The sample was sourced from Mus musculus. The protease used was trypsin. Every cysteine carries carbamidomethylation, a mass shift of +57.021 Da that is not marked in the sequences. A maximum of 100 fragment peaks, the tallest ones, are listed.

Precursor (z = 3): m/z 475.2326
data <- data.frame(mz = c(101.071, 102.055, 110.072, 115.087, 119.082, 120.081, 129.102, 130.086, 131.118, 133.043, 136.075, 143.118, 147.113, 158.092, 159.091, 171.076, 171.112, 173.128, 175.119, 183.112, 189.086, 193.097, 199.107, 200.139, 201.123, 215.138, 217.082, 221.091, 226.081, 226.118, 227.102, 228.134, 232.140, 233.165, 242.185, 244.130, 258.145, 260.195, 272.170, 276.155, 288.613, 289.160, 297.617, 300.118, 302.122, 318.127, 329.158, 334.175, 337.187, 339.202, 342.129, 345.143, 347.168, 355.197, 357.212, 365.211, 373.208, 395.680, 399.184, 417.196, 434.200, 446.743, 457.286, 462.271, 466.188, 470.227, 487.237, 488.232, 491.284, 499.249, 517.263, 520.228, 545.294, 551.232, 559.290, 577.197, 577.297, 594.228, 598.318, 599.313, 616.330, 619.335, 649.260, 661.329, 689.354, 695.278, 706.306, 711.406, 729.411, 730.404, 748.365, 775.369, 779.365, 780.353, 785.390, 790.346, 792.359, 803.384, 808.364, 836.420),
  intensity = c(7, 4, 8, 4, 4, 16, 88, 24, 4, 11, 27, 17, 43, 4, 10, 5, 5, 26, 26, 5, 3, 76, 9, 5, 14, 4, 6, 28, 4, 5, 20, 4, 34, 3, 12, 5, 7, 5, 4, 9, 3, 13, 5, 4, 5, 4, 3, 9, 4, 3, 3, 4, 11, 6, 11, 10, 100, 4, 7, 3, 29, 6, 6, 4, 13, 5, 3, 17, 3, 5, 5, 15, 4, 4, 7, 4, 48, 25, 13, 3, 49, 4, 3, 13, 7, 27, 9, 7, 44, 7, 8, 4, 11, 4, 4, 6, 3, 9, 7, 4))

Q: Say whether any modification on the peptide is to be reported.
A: Yes, it bears deamidation on N11.

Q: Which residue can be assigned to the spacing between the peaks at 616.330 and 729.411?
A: The separation is 113.081, consistent with leucine or isoleucine (L/I) at residue mass 113.084.

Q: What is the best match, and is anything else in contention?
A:
* AKSETVLTCSN(+0.98)GR (confidence 98%)

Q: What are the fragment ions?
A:
616.330 → b(6)
729.411 → b(7)
232.140 → y(2)
434.200 → y(4)
695.278 → y(6)
175.119 → y(1)
594.228 → y(5)
598.318 → b(6)-H2O
347.168 → y(3)
133.043 → C(cam) immonium
365.211 → b(7)²⁺
711.406 → b(7)-H2O
808.364 → y(7)
399.184 → b(4)-NH3
790.346 → y(7)-H2O
517.263 → b(5)
200.139 → b(2)
499.249 → b(5)-H2O
183.112 → b(2)-NH3
297.617 → y(5)²⁺
102.055 → E immonium
300.118 → internal-SET-H2O
318.127 → internal-SET
395.680 → y(7)-H2O²⁺
158.092 → y(1)-NH3
577.197 → y(5)-NH3
487.237 → b(9)-NH3²⁺
417.196 → internal-SETV
329.158 → y(3)-H2O
288.613 → y(5)-H2O²⁺

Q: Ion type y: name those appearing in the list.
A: y1, y2, y3, y4, y5, y6 and y7.

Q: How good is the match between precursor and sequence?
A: Calculated m/z 475.2330 implies an error of -0.9 ppm.

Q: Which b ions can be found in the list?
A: b2, b5, b6 and b7.